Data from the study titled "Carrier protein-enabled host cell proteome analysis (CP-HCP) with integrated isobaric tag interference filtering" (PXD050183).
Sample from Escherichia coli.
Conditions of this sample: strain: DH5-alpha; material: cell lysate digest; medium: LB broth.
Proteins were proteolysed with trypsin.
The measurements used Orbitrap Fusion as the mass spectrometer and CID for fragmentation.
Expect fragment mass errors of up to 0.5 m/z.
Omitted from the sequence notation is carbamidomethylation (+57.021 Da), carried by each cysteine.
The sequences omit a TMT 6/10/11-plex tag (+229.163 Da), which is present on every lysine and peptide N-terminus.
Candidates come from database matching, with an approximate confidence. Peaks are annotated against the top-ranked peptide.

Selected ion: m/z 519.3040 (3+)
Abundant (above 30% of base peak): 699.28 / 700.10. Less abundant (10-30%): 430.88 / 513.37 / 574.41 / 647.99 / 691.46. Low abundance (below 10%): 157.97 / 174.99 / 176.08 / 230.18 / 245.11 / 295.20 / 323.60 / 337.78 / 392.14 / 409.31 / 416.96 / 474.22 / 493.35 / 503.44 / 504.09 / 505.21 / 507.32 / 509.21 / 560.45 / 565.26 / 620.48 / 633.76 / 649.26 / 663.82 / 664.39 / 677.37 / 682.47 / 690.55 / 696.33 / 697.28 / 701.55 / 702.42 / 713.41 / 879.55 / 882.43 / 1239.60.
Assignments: 174.99 = y1, 696.33 = y6, 882.43 = y8, 1239.60 = y9, 620.48 = y9 2+, 337.78 = b2 2+, 430.88 = b4 2+, 474.22 = b5 2+, 574.41 = b7 2+, 647.99 = b8 2+, 691.46 = b9 2+, 713.41 = b3-H2O, 565.26 = b7-H2O 2+, 682.47 = b9-H2O 2+, 509.21 = b6-NH3 2+ or b6-H2O 2+, 513.37 = prec-H2O 3+, 697.28 = y6 iso1
Peptide: SKGESSLFSR, probability 99%
Modifications: only the fixed ones; Chemical formula: C62[13C]8H116N16[15N]2O21; Calculated mass: 1554.8772 Da; Error: +8.4 ppm; Bonds covered: 7 of 9; Protein: DNA-directed RNA polymerase subunit beta (rpoB, P0A8V4); Taxon: Escherichia coli